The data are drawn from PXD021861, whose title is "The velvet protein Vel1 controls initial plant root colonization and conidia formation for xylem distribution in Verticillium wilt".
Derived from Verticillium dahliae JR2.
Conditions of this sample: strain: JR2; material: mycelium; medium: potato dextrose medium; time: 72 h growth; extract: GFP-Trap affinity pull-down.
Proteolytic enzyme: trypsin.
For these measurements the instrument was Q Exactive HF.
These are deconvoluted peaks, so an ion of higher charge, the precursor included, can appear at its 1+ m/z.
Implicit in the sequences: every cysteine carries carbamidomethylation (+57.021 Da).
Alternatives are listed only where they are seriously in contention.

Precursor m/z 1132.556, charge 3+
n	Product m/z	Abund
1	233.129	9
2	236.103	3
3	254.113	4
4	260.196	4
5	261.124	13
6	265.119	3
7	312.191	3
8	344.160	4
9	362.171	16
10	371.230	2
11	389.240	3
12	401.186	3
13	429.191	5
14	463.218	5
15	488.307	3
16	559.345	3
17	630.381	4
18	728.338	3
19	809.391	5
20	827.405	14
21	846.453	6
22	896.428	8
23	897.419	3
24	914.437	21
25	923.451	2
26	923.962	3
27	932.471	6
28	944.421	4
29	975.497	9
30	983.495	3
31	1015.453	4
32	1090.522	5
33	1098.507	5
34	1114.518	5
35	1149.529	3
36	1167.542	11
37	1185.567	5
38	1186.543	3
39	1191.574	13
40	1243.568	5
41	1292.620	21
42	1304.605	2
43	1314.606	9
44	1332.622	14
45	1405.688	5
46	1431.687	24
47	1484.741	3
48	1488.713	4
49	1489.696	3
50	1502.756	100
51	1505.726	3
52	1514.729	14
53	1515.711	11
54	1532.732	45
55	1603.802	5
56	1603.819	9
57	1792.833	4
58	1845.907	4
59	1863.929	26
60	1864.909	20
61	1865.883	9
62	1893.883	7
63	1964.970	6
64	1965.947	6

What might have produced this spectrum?
GFSHPTTVSPSSFVTPYTPLTTDESEAAVEIK
Estimated confidence: 0.99

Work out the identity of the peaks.
1502.756 y14 | 1532.732 b15 | 1863.929 y17 | 1431.687 b14 | 1292.620 y12 | 914.437 b9 | 362.171 int TPY | 827.405 b8 | 1332.622 b13 | 1514.729 b15-H2O | 261.124 int PY | 1191.574 y11 | 1167.542 b12-H2O | 1314.606 b13-H2O | 233.129 int PY-CO | 975.497 y9 | 896.428 b9-H2O | 1893.883 b18 | 1964.970 y18 | 932.471 y17^2 | 846.453 y8 | 1090.522 y10 | 1185.567 b12 | 1603.802 y15 | 809.391 b8-H2O | 429.191 b4 | 463.218 int TPYT | 1405.688 y13 | 1098.507 b11 | 630.381 y6 | 260.196 y2 | 1792.833 b17 | 1845.907 y17-H2O | 344.160 int TPY-H2O | 389.240 y3 | 1484.741 y14-H2O | 312.191 int TPL | 265.119 int YT | 559.345 y5 | 488.307 y4 | 923.962 y17-NH3^2 | 728.338 b7 | 371.230 y3-H2O | 923.451 y17-H2O^2

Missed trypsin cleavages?
None.

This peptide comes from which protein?
Peptidase M24 domain-containing protein (BJF96_g1723, A0AA44WSH2), residues 72 to 103; it is shared, with other genes numbering 1.

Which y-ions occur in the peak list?
y2, y3, y4, y5, y6, y8, y9, y10, y11, y12, y13, y14, y15, y17 and y18.

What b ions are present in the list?
b4, b7, b8, b9, b11, b12, b13, b14, b15, b17 and b18.